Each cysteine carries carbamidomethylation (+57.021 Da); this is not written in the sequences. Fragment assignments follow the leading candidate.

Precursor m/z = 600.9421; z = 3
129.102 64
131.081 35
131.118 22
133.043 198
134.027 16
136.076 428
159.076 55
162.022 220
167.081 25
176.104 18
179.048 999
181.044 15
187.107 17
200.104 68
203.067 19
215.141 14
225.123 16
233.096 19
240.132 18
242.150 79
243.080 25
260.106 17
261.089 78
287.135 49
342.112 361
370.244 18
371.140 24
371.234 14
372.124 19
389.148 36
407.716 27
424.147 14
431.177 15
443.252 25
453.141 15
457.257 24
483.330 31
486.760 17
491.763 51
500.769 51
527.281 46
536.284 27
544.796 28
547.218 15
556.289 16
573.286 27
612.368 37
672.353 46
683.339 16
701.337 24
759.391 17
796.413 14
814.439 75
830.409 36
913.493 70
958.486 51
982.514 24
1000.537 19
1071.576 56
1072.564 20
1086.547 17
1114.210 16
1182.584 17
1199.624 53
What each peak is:
179.05,y1 +C
342.11,y2 +Y
242.15,b2 +IQ
370.24,b3 +K
483.33,b4 +L
612.37,b5 +E
814.44,b7 +SD
407.72,b7^2
913.49,b8 +V
457.26,b8^2
1000.54,b9 +S
500.77,b9^2
1071.58,b10 +A
536.28,b10^2
1199.62,b11 +Q
453.14,y3-H2O
225.12,b2-NH3
796.41,b7-H2O
982.51,b9-H2O
491.76,b9-H2O^2
527.28,b10-H2O^2
1182.58,b11-NH3
131.08,int. SA-CO
159.08,int. SA
187.11,int. VS
200.10,int. AQ
203.07,int. SD
233.10,int. ME-CO
243.08,int. ME-H2O
260.11,int. QM
261.09,int. ME
287.14,int. SAQ
371.14,int. QME-H2O
389.15,int. QME
431.18,int. ESDV
133.04,immonium C(cam)
136.08,immonium Y
Peptide call: IQKLESDVSAQMEYC (prob. 99%)
Calculated monoisotopic mass: 1799.8070 Da | Mass error: -1.4 ppm | Backbone bonds with an ion: 11 of 14 | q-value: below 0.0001 | From protein: Fibrinogen beta chain (FGB, P02675) | Neutral mass: 1799.804 Da | Order taken from the database: I1-Q2, S6-D7, M12-E13

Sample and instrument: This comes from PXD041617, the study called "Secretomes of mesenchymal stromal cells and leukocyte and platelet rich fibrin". The sample under study is from Homo sapiens. For digestion, trypsin was used. Run on LTQ Orbitrap Elite, fragmented with HCD.